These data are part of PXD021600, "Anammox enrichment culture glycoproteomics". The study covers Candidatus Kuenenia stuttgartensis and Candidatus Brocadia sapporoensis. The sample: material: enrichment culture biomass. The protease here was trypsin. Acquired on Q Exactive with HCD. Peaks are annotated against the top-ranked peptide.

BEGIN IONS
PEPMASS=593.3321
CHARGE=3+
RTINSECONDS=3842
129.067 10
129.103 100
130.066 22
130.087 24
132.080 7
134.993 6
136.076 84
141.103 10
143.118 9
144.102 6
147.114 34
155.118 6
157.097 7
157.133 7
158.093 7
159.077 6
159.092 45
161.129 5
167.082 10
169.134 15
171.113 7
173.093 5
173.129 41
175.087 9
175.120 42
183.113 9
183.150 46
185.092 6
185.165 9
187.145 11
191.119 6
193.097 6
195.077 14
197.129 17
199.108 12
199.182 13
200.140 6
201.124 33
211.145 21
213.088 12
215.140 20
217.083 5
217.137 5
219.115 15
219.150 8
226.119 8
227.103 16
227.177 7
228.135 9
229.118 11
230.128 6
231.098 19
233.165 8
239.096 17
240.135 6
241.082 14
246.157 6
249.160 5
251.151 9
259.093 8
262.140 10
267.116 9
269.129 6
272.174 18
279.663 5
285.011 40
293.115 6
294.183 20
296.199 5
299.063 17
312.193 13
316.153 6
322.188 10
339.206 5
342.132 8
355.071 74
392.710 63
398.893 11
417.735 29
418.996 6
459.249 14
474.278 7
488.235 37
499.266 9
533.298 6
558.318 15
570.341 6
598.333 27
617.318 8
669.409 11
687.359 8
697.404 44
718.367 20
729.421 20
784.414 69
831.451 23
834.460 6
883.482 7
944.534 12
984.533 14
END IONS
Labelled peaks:
y1 +R	175.120
y5	617.318
y6 +T	718.367
y7 +L	831.451
y8 +L	944.534
b4	499.266
b5 +V	598.333
b6 +V	697.404
b7 +H	834.460
b7^2+	417.735
b8^2+ +L	474.278
y1-NH3	158.093
a5	570.341
a6	669.409
Top candidate: RLDNVVHLLTFAHSR, probability 90%
Modified residues: none; Chemical formula: C79H128N26O21; Explained intensity: 15%; Cleavages seen: 8 of 14; Organism: Kuenenia stuttgartiensis